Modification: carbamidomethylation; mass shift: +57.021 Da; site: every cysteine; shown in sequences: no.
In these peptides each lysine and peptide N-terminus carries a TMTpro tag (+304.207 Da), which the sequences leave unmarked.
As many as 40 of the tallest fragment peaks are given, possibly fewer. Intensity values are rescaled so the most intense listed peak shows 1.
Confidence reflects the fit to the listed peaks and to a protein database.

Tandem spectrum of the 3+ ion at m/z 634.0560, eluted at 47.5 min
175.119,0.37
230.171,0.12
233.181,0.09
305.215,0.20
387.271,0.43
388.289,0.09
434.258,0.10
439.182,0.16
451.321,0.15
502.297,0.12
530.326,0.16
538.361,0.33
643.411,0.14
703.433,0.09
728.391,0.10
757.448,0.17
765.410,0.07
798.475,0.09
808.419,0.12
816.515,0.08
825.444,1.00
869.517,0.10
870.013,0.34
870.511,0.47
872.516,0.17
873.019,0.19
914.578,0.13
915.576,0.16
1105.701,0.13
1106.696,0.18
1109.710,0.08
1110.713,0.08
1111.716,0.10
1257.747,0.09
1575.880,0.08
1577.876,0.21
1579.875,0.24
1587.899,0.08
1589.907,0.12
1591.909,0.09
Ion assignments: 175.12: y1; 387.27: y3; 502.30: y4; 728.39: y6; 825.44: y7; 1257.75: y8; 530.33: b2; 643.41: b3; 538.36: b4²⁺; 757.45: b8²⁺; 808.42: y7-NH3; 439.18: internal-PPED; 305.22: tag ion
Suggested sequence: PQLKPPEDIVR [99%]
Molecular formula: C74[13C]14H148N18[15N]4O23
Precursor mass error: +1.2 ppm
Matched intensity: 47%
Bond coverage: 7 of 10
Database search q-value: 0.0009
Measured neutral mass: 1899.146 Da
Residues the ladder does not order: P1-Q2, P6-E7, I9-V10

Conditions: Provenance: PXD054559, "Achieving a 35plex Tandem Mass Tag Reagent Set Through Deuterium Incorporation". The sample under study is from Homo sapiens. Conditions of this sample: material: cells. Protease for the digest: trypsin. Fragmentation used: HCD.